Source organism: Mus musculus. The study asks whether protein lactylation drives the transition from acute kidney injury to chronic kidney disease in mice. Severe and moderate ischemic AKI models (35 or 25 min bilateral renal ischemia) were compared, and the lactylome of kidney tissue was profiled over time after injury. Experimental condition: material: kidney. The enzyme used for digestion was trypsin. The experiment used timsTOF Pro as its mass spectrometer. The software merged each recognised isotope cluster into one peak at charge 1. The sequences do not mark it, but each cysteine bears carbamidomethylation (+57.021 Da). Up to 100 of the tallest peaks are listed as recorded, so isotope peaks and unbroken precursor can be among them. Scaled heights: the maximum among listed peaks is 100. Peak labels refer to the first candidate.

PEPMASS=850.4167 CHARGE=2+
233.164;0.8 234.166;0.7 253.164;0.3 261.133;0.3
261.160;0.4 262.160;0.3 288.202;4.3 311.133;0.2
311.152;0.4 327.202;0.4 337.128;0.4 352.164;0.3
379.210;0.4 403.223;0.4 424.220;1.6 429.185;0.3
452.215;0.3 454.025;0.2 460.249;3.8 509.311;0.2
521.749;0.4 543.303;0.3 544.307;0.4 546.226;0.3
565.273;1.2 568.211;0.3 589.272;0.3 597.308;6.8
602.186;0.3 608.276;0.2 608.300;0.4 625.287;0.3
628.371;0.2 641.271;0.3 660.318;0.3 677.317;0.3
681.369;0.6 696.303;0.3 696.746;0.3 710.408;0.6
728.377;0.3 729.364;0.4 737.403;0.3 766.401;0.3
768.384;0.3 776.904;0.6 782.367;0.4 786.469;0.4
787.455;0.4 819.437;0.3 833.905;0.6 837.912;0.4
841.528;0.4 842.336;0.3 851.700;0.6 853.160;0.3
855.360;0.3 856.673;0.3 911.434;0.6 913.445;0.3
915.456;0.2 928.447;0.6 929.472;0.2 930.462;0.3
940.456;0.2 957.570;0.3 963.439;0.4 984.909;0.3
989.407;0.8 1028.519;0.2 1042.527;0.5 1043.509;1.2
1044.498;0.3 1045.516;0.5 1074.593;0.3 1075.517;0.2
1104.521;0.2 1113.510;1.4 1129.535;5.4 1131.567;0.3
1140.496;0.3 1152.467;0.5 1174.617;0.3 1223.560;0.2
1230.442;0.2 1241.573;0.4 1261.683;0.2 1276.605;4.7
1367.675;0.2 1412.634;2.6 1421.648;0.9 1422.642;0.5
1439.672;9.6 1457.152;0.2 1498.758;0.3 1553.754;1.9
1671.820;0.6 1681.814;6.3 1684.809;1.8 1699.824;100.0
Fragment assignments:
m/z 288.20: y2 +IR
m/z 403.22: y3 +D
m/z 460.25: y4 +G
m/z 597.31: y5 +H
m/z 928.45: y7 +W(diox)L
m/z 521.75: y8^2 +N
m/z 1129.54: y9 +S
m/z 565.27: y9^2
m/z 1276.61: y10 +F
m/z 1439.67: y11 +Y
m/z 261.16: b2 +FL
m/z 424.22: b3 +Y
m/z 1412.63: b11
m/z 911.43: y7-NH3
m/z 1421.65: y11-H2O
m/z 1223.56: b9-NH3
m/z 233.16: a2
m/z 1699.82: precursor
m/z 1422.64: y11-H2O M+1
Proposed sequence: FLYFSNW(diox)LHGDIR
Conf.: 0.85
Alternatives: none of these 0.15
Calculated monoisotopic mass: 1698.8154 Da
Matched intensity: 79%
Bonds covered: 9 of 12
Residues whose order the peaks leave open: F1-L2, W7-L8, I12-R13